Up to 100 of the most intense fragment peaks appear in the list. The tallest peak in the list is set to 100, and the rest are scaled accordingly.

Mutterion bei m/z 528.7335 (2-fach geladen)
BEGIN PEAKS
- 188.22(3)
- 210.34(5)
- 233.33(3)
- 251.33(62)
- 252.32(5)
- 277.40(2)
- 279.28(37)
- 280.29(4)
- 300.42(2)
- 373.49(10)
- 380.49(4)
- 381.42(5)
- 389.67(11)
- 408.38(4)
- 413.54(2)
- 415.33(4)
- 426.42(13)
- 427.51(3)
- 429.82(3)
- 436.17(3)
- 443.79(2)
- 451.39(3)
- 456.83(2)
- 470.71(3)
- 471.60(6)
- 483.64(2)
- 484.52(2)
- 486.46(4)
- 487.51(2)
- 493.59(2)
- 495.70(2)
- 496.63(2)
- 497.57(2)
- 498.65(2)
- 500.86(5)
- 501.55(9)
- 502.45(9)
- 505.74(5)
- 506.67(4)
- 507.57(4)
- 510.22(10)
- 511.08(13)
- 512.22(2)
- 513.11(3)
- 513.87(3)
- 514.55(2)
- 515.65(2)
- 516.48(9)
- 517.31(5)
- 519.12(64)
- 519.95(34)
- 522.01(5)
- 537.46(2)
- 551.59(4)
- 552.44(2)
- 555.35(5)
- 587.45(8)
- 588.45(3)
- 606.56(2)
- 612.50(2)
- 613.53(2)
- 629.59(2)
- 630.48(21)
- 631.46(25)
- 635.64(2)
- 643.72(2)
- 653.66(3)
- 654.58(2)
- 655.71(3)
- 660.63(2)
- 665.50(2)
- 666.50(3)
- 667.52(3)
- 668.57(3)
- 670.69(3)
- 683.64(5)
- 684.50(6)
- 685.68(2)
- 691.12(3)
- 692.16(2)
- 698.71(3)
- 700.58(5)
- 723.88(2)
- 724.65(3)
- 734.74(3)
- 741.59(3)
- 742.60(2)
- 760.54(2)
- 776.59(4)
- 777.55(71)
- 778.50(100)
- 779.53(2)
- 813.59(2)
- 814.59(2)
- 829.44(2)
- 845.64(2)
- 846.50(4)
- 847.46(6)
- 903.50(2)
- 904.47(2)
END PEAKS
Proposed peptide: DYFEEYGK[+6.0201]
Confidence in the match: 0.99
Modified residues: a heavy SILAC label on K8
Chemical formula: C43[13C]6H63N9O17
Theoretical neutral mass: 1055.4543 Da
Explained intensity: 41%
Protein match: Heterogeneous nuclear ribonucleoproteins A2/B1 (HNRNPA2B1, P22626)
Residues: 130-137
Taxon: Homo sapiens
Neutral mass: 1055.452 Da
Stretches of unproven order: D1-Y2
Peaks accounted for:
210.34 y2
251.33 a2
279.28 b2
373.49 y3
389.67 y6++
408.38 b3-H2O
426.42 b3
427.51 b3 isotope
502.45 y4
537.46 b4-H2O
555.35 b4
631.46 y5
666.50 b5-H2O
684.50 b5
685.68 b5 isotope
760.54 y6-H2O
778.50 y6
779.53 y6 isotope
829.44 b6-H2O
847.46 b6
904.47 b7

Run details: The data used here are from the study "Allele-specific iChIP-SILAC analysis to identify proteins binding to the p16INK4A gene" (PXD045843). This one is from Homo sapiens. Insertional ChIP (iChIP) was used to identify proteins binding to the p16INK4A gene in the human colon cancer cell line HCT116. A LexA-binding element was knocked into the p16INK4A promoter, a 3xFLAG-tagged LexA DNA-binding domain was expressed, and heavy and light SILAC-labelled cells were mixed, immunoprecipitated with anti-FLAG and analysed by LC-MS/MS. SILAC heavy/light cells mixed, anti-FLAG iChIP, short SDS-PAGE cut into 6 gel pieces, in-gel trypsin digestion; nano-LC C18 reversed phase on LTQ Orbitrap Velos. The proteins had been digested by trypsin. Instrument: LTQ Orbitrap Velos (fragmentation by CID). Low-resolution MS/MS; allow 0.5 m/z on fragment masses.